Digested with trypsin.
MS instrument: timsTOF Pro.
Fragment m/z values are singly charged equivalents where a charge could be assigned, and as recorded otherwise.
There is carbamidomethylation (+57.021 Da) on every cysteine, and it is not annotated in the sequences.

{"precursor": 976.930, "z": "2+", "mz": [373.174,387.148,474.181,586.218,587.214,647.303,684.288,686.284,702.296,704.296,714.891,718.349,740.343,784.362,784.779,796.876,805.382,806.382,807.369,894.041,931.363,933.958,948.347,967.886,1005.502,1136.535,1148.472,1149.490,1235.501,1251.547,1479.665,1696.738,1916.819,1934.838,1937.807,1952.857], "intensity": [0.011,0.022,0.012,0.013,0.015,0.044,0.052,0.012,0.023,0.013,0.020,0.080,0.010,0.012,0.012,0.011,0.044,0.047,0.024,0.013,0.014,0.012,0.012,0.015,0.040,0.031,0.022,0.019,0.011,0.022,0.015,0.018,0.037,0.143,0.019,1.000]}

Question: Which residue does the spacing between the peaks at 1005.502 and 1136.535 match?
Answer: Measured gap 131.033 versus residue mass 131.040: a match to methionine (M).

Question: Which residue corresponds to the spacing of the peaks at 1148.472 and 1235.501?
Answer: The residue matching the gap of 87.029 is serine (S), residue mass 87.032.

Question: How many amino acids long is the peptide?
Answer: 17 residues.

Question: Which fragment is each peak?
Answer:
y_6 647.303
y_7 718.349
y_8 805.382
y_9 1005.502
y_10 1136.535
y_11 1251.547
y_13 1479.665
y_13++ 740.343
b_3 387.148
b_4 474.181
b_6 702.296
b_8 948.347
b_9 1148.472
b_10 1235.501
b_12++ 704.296
b_6-H2O 684.288

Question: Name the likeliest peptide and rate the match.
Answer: EQESEVDMK[+72.0211]SATDNAAR (prob. 0.90)

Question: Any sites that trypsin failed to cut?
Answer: None.

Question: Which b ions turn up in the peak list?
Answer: b3, b4, b6, b8, b9, b10 and b12.

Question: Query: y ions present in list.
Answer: y6, y7, y8, y9, y10, y11 and y13.

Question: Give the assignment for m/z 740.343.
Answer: m/z 740.343 represents y_13++, namely the last 13 residues (EVDMKSATDNAAR), charge 2+.